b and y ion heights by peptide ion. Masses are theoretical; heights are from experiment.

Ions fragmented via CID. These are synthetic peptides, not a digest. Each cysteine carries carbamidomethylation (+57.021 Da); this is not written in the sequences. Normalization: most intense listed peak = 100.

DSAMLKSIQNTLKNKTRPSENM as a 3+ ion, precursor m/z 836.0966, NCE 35
<mz>264.101</mz><i>0.49</i> (y2)
<mz>274.103</mz><i>4.92</i> (b3)
<mz>367.169</mz><i>0.31</i> (y6²⁺)
<mz>367.181</mz><i>0.31</i> (b7²⁺)
<mz>393.144</mz><i>0.60</i> (y3)
<mz>405.144</mz><i>7.10</i> (b4)
<mz>480.176</mz><i>0.51</i> (y4)
<mz>487.752</mz><i>0.24</i> (b9²⁺)
<mz>518.228</mz><i>8.31</i> (b5)
<mz>538.761</mz><i>3.58</i> (y9²⁺)
<mz>544.774</mz><i>0.86</i> (b10²⁺)
<mz>577.229</mz><i>14.87</i> (y5)
<mz>595.298</mz><i>3.05</i> (b11²⁺)
<mz>602.809</mz><i>5.24</i> (y10²⁺)
<mz>646.323</mz><i>1.78</i> (b6)
<mz>651.840</mz><i>2.11</i> (b12²⁺)
<mz>659.351</mz><i>4.05</i> (y11²⁺)
<mz>709.875</mz><i>4.47</i> (y12²⁺)
<mz>733.330</mz><i>12.70</i> (y6)
<mz>733.355</mz><i>12.70</i> (b7)
<mz>766.896</mz><i>4.28</i> (y13²⁺)
<mz>772.909</mz><i>5.99</i> (b14²⁺)
<mz>834.377</mz><i>0.02</i> (y7)
<mz>836.956</mz><i>0.67</i> (b15²⁺)
<mz>846.439</mz><i>2.53</i> (b8)
<mz>887.467</mz><i>18.16</i> (y15²⁺)
<mz>887.480</mz><i>18.16</i> (b16²⁺)
<mz>930.983</mz><i>56.54</i> (y16²⁺)
<mz>962.472</mz><i>14.53</i> (y8)
<mz>965.531</mz><i>30.03</i> (b17²⁺)
<mz>974.498</mz><i>3.93</i> (b9)
<mz>995.031</mz><i>100.00</i> (y17²⁺)
<mz>1014.057</mz><i>0.89</i> (b18²⁺)
<mz>1051.573</mz><i>59.86</i> (y18²⁺)
<mz>1057.573</mz><i>0.94</i> (b19²⁺)
<mz>1076.515</mz><i>33.25</i> (y9)
<mz>1088.541</mz><i>1.83</i> (b10)
<mz>1117.093</mz><i>20.09</i> (y19²⁺)
<mz>1122.094</mz><i>5.87</i> (b20²⁺)
<mz>1152.612</mz><i>6.05</i> (y20²⁺)
<mz>1179.116</mz><i>1.77</i> (b21²⁺)
<mz>1189.588</mz><i>1.80</i> (b11)
<mz>1204.610</mz><i>12.57</i> (y10)
<mz>1302.672</mz><i>3.57</i> (b12)
<mz>1317.694</mz><i>3.08</i> (y11)
<mz>1418.742</mz><i>1.28</i> (y12)
<mz>1430.767</mz><i>2.16</i> (b13)
<mz>1532.785</mz><i>0.90</i> (y13)
<mz>1544.810</mz><i>0.10</i> (b14)
<mz>1660.844</mz><i>0.36</i> (y14)
<mz>1672.905</mz><i>0.07</i> (b15)
<mz>1773.928</mz><i>0.13</i> (y15)
<mz>1773.953</mz><i>0.13</i> (b16)
<mz>1860.960</mz><i>0.05</i> (y16)

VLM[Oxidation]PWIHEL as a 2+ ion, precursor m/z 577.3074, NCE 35
<mz>213.160</mz><i>5.33</i> (b2)
<mz>256.147</mz><i>0.04</i> (y4²⁺)
<mz>261.145</mz><i>1.54</i> (y2)
<mz>349.187</mz><i>0.06</i> (y5²⁺)
<mz>360.195</mz><i>15.48</i> (b3)
<mz>397.713</mz><i>1.03</i> (y6²⁺)
<mz>398.203</mz><i>15.36</i> (y3)
<mz>447.239</mz><i>0.55</i> (b7²⁺)
<mz>457.248</mz><i>0.48</i> (b4)
<mz>471.231</mz><i>65.43</i> (y7²⁺)
<mz>511.287</mz><i>12.36</i> (y4)
<mz>511.760</mz><i>12.36</i> (b8²⁺)
<mz>527.773</mz><i>8.00</i> (y8²⁺)
<mz>643.327</mz><i>2.44</i> (b5)
<mz>697.367</mz><i>2.18</i> (y5)
<mz>756.411</mz><i>11.81</i> (b6)
<mz>794.420</mz><i>100.00</i> (y6)
<mz>893.470</mz><i>2.00</i> (b7)
<mz>941.455</mz><i>21.98</i> (y7)
<mz>1022.513</mz><i>0.39</i> (b8)
<mz>1054.539</mz><i>0.55</i> (y8)

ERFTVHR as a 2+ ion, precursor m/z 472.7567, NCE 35
<mz>175.119</mz><i>27.81</i> (y1)
<mz>256.651</mz><i>0.79</i> (y4²⁺)
<mz>286.151</mz><i>7.44</i> (b2)
<mz>312.178</mz><i>4.68</i> (y2)
<mz>317.171</mz><i>1.78</i> (b5²⁺)
<mz>385.701</mz><i>7.52</i> (b6²⁺)
<mz>408.235</mz><i>100.00</i> (y6²⁺)
<mz>411.246</mz><i>6.25</i> (y3)
<mz>433.219</mz><i>15.88</i> (b3)
<mz>512.294</mz><i>6.23</i> (y4)
<mz>534.267</mz><i>1.40</i> (b4)
<mz>633.336</mz><i>4.73</i> (b5)
<mz>659.362</mz><i>18.51</i> (y5)
<mz>770.394</mz><i>36.55</i> (b6)
<mz>815.464</mz><i>3.73</i> (y6)

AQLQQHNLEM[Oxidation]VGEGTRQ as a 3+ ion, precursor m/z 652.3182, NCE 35
<mz>200.103</mz><i>3.20</i> (b2)
<mz>231.127</mz><i>0.46</i> (y4²⁺)
<mz>303.178</mz><i>5.95</i> (y2)
<mz>313.187</mz><i>2.50</i> (b3)
<mz>324.159</mz><i>1.12</i> (y6²⁺)
<mz>373.693</mz><i>2.73</i> (y7²⁺)
<mz>404.225</mz><i>12.33</i> (y3)
<mz>441.246</mz><i>3.38</i> (b4)
<mz>447.211</mz><i>10.43</i> (y8²⁺)
<mz>461.247</mz><i>69.29</i> (y4)
<mz>467.249</mz><i>7.63</i> (b8²⁺)
<mz>511.732</mz><i>3.34</i> (y9²⁺)
<mz>531.770</mz><i>24.50</i> (b9²⁺)
<mz>568.274</mz><i>6.27</i> (y10²⁺)
<mz>590.289</mz><i>48.58</i> (y5)
<mz>605.288</mz><i>100.00</i> (b10²⁺)
<mz>625.296</mz><i>18.71</i> (y11²⁺)
<mz>647.311</mz><i>63.72</i> (y6)
<mz>654.822</mz><i>0.23</i> (b11²⁺)
<mz>683.333</mz><i>51.17</i> (b12²⁺)
<mz>693.825</mz><i>3.75</i> (y12²⁺)
<mz>706.363</mz><i>2.52</i> (b6)
<mz>746.379</mz><i>25.61</i> (y7)
<mz>747.854</mz><i>53.42</i> (b13²⁺)
<mz>757.854</mz><i>4.87</i> (y13²⁺)
<mz>776.365</mz><i>14.86</i> (b14²⁺)
<mz>820.406</mz><i>4.35</i> (b7)
<mz>821.884</mz><i>8.66</i> (y14²⁺)
<mz>826.888</mz><i>12.77</i> (b15²⁺)
<mz>878.426</mz><i>43.16</i> (y15²⁺)
<mz>893.415</mz><i>19.26</i> (y8)
<mz>904.939</mz><i>93.70</i> (b16²⁺)
<mz>933.490</mz><i>10.57</i> (b8)
<mz>942.455</mz><i>2.26</i> (y16²⁺)
<mz>1022.457</mz><i>6.05</i> (y9)
<mz>1062.533</mz><i>12.70</i> (b9)
<mz>1135.541</mz><i>0.98</i> (y10)
<mz>1209.568</mz><i>3.12</i> (b10)
<mz>1308.636</mz><i>0.77</i> (b11)
<mz>1365.658</mz><i>0.32</i> (b12)

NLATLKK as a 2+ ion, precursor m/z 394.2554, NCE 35
<mz>147.113</mz><i>4.49</i> (y1)
<mz>228.134</mz><i>26.68</i> (b2)
<mz>245.173</mz><i>0.11</i> (y4²⁺)
<mz>275.208</mz><i>1.54</i> (y2)
<mz>280.692</mz><i>1.78</i> (y5²⁺)
<mz>299.171</mz><i>10.12</i> (b3)
<mz>321.203</mz><i>0.54</i> (b6²⁺)
<mz>337.234</mz><i>10.91</i> (y6²⁺)
<mz>388.292</mz><i>2.87</i> (y3)
<mz>400.219</mz><i>1.04</i> (b4)
<mz>489.340</mz><i>21.61</i> (y4)
<mz>513.303</mz><i>2.28</i> (b5)
<mz>560.377</mz><i>100.00</i> (y5)
<mz>641.398</mz><i>1.33</i> (b6)
<mz>673.461</mz><i>3.79</i> (y6)

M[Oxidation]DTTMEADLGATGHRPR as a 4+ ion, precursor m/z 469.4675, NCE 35
<mz>175.119</mz><i>2.29</i> (y1)
<mz>263.070</mz><i>0.41</i> (b2)
<mz>265.484</mz><i>0.83</i> (y7³⁺)
<mz>272.172</mz><i>0.97</i> (y2)
<mz>284.491</mz><i>0.95</i> (y8³⁺)
<mz>311.680</mz><i>1.13</i> (y5²⁺)
<mz>322.186</mz><i>11.55</i> (y9³⁺)
<mz>360.528</mz><i>8.08</i> (y10³⁺)
<mz>362.204</mz><i>7.28</i> (y6²⁺)
<mz>364.117</mz><i>3.44</i> (b3)
<mz>384.207</mz><i>5.21</i> (y11³⁺)
<mz>397.723</mz><i>11.10</i> (y7²⁺)
<mz>426.233</mz><i>100.00</i> (y8²⁺)
<mz>427.222</mz><i>10.38</i> (y12³⁺)
<mz>428.273</mz><i>1.72</i> (y3)
<mz>482.775</mz><i>28.64</i> (y9²⁺)
<mz>504.584</mz><i>0.89</i> (y14³⁺)
<mz>538.267</mz><i>1.31</i> (y15³⁺)
<mz>540.289</mz><i>76.81</i> (y10²⁺)
<mz>567.584</mz><i>3.05</i> (b16³⁺)
<mz>575.807</mz><i>13.33</i> (y11²⁺)
<mz>596.205</mz><i>4.78</i> (b5)
<mz>622.353</mz><i>0.91</i> (y5)
<mz>640.329</mz><i>5.22</i> (y12²⁺)
<mz>723.401</mz><i>0.13</i> (y6)
<mz>725.248</mz><i>14.84</i> (b6)
<mz>756.373</mz><i>0.36</i> (y14²⁺)
<mz>794.438</mz><i>0.16</i> (y7)
<mz>796.285</mz><i>1.71</i> (b7)
<mz>850.872</mz><i>0.20</i> (b16²⁺)
<mz>851.459</mz><i>0.41</i> (y8)
<mz>911.312</mz><i>19.30</i> (b8)

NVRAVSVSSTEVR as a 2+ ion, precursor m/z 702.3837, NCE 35
<mz>214.119</mz><i>2.13</i> (b2)
<mz>274.187</mz><i>53.03</i> (y2)
<mz>314.182</mz><i>0.52</i> (b6²⁺)
<mz>339.674</mz><i>1.43</i> (y6²⁺)
<mz>363.716</mz><i>0.64</i> (b7²⁺)
<mz>370.220</mz><i>9.12</i> (b3)
<mz>389.209</mz><i>0.78</i> (y7²⁺)
<mz>403.230</mz><i>1.90</i> (y3)
<mz>407.233</mz><i>4.26</i> (b8²⁺)
<mz>432.725</mz><i>0.89</i> (y8²⁺)
<mz>441.257</mz><i>3.36</i> (b4)
<mz>450.749</mz><i>0.53</i> (b9²⁺)
<mz>482.259</mz><i>0.99</i> (y9²⁺)
<mz>501.272</mz><i>1.25</i> (b10²⁺)
<mz>504.278</mz><i>3.63</i> (y4)
<mz>517.777</mz><i>0.37</i> (y10²⁺)
<mz>540.325</mz><i>8.82</i> (b5)
<mz>591.310</mz><i>5.96</i> (y5)
<mz>595.828</mz><i>8.09</i> (y11²⁺)
<mz>615.328</mz><i>2.61</i> (b12²⁺)
<mz>627.357</mz><i>7.20</i> (b6)
<mz>645.362</mz><i>5.97</i> (y12²⁺)
<mz>678.342</mz><i>19.89</i> (y6)
<mz>726.426</mz><i>11.14</i> (b7)
<mz>777.410</mz><i>10.50</i> (y7)
<mz>813.458</mz><i>8.15</i> (b8)
<mz>864.442</mz><i>34.96</i> (y8)
<mz>900.490</mz><i>5.31</i> (b9)
<mz>963.511</mz><i>21.17</i> (y9)
<mz>1001.537</mz><i>6.55</i> (b10)
<mz>1034.548</mz><i>37.08</i> (y10)
<mz>1130.580</mz><i>100.00</i> (b11)
<mz>1190.649</mz><i>0.53</i> (y11)
<mz>1229.648</mz><i>15.95</i> (b12)

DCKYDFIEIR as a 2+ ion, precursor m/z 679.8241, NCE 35
<mz>276.065</mz><i>4.32</i> (b2)
<mz>288.203</mz><i>13.39</i> (y2)
<mz>339.203</mz><i>0.17</i> (y5²⁺)
<mz>404.160</mz><i>2.12</i> (b3)
<mz>415.163</mz><i>0.22</i> (b6²⁺)
<mz>417.246</mz><i>5.26</i> (y3)
<mz>478.248</mz><i>0.12</i> (y7²⁺)
<mz>530.330</mz><i>5.21</i> (y4)
<mz>536.226</mz><i>0.43</i> (b8²⁺)
<mz>542.295</mz><i>16.11</i> (y8²⁺)
<mz>567.223</mz><i>9.23</i> (b4)
<mz>622.311</mz><i>100.00</i> (y9²⁺)
<mz>677.398</mz><i>0.06</i> (y5)
<mz>682.250</mz><i>0.14</i> (b5)
<mz>792.425</mz><i>24.96</i> (y6)
<mz>829.319</mz><i>2.99</i> (b6)
<mz>942.403</mz><i>2.23</i> (b7)
<mz>955.488</mz><i>41.36</i> (y7)
<mz>1071.445</mz><i>4.77</i> (b8)
<mz>1083.583</mz><i>6.79</i> (y8)
<mz>1184.529</mz><i>1.36</i> (b9)
<mz>1243.614</mz><i>0.02</i> (y9)